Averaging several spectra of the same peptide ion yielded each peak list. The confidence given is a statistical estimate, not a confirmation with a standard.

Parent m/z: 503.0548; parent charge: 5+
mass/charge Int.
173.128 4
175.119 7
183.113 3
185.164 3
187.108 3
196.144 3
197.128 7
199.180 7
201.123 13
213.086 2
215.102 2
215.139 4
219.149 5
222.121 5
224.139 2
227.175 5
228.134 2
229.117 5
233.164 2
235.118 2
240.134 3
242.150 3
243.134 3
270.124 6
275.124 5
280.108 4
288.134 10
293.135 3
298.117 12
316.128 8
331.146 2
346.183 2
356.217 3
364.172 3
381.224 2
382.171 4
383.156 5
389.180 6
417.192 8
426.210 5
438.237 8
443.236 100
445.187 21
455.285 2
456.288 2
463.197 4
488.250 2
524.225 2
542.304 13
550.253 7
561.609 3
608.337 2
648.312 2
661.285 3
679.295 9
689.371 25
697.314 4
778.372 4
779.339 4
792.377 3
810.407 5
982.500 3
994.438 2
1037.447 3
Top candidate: QLVDLGVKQENIHYEC[+57.0215]FGPHK
Assignment confidence: 0.90
Other candidates: none found
Modifications: carbamidomethylation on C16; Theoretical neutral mass: 2510.2376 Da; Explained intensity: 3%; Backbone bonds with an ion: 4 of 20; Residues the ladder does not order: Q1-L2, V3-L5, G6-H13, Y14-G18, P19-K21
Peak assignments: [(381.224, "y3"), (1037.447, "y8"), (648.312, "y16^3"), (242.150, "b2"), (224.139, "b2-H2O"), (608.337, "b6-H2O")]

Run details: The biological source of the sample is Escherichia coli. Peptides were fragmented with HCD.